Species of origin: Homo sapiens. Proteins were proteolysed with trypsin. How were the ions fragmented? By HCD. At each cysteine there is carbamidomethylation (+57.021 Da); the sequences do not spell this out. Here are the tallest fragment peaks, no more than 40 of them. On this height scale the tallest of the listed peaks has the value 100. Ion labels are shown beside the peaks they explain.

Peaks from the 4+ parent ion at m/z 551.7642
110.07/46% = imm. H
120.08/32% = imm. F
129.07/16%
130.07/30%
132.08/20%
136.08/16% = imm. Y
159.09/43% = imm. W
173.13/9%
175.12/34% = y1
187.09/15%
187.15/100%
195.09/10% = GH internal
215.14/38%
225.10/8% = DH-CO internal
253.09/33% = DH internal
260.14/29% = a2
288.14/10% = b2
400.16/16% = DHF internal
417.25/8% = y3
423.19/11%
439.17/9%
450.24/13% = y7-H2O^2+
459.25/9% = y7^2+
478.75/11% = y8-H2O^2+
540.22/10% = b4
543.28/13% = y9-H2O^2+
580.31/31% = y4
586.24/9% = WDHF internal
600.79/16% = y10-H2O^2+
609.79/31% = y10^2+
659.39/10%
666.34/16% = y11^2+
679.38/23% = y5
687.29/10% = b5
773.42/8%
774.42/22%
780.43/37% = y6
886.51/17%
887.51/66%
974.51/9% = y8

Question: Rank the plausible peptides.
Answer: TWDHFWLN[+0.9840]EGHTVYLER [99%]

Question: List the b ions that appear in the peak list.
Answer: b2, b4 and b5.